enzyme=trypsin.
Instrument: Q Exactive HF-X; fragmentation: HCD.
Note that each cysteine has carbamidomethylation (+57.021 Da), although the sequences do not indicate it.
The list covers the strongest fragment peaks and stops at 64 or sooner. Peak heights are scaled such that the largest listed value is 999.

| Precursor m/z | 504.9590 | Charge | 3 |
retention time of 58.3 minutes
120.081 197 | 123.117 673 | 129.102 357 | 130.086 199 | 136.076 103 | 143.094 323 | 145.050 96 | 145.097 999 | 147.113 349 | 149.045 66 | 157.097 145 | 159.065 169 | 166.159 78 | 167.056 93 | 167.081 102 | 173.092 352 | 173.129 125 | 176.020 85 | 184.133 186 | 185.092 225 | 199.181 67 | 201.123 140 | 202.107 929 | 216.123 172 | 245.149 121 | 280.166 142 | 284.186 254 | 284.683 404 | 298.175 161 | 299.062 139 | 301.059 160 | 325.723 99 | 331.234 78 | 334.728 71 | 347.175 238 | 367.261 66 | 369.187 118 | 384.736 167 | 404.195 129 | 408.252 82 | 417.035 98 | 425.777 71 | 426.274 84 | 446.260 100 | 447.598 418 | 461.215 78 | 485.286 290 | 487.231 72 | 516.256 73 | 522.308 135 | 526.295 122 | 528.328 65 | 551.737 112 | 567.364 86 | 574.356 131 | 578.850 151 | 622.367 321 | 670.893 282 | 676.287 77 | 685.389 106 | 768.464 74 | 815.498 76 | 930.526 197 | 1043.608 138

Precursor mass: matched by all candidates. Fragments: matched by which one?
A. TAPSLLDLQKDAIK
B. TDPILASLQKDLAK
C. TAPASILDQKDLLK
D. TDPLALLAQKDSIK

Option A. Totals of matched b and y ions: 13 for A, 6 for B, 4 for C and 1 for D.

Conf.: almost certain, 99%
Explained peaks: y1-H2O at 129.102, y1-NH3 at 130.086, a2 at 145.097, y1 at 147.113, b2 at 173.092, internal PSL-H2O at 280.166, internal PSL at 298.175, y3 at 331.234, y7++ at 408.252, y4 at 446.260, y12+++ at 447.598, y9++ at 522.308, y5 at 574.356, y10++ at 578.850, y11++ at 622.367, y12++ at 670.893, y6-NH3 at 685.389, y7 at 815.498, y8 at 930.526, y9 at 1043.608